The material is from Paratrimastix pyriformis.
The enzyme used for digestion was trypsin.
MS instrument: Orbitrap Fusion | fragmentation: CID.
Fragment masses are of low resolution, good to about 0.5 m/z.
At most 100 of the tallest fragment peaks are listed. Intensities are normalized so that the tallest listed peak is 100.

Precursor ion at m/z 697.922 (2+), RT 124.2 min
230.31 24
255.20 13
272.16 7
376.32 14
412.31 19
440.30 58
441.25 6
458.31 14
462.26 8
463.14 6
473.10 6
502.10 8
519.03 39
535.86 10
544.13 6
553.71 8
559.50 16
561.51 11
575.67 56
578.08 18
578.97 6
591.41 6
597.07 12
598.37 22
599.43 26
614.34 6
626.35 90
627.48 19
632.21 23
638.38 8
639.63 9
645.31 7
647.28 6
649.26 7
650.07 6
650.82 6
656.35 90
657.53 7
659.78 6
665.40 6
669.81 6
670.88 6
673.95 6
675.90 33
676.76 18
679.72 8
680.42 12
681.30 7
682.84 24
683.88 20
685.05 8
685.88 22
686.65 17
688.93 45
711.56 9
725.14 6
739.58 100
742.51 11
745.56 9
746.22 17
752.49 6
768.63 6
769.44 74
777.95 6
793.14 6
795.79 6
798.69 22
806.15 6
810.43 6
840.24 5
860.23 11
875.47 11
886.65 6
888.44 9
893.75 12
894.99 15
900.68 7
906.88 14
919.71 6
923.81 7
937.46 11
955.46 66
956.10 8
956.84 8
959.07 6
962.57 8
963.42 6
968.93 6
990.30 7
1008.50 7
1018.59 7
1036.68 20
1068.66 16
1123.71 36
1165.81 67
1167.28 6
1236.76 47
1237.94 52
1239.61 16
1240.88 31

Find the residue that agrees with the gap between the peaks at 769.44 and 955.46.
The two peaks differ by 186.02; this matches tryptophan (W), residue mass 186.08.

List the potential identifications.
(+229.16)-PLWLPTVSPR
Confidence in the match: very strong

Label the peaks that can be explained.
y2-NH3 = 255.20 | y2 = 272.16 | a2 = 412.31 | b2 = 440.30 | y4 = 458.31 | a3 = 598.37 | b3 = 626.35 | b3 M+1 = 627.48 | y6-H2O = 638.38 | y6 = 656.35 | y6 M+1 = 657.53 | p-H2O++ = 688.93 | a4 = 711.56 | b4 = 739.58 | y7-NH3 = 752.49 | y7 = 769.44 | b6 or y8-H2O = 937.46 | y8 = 955.46 | b7-H2O = 1018.59 | b7 = 1036.68 | y9 = 1068.66 | b8 = 1123.71

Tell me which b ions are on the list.
b2, b3, b4, b7 and b8.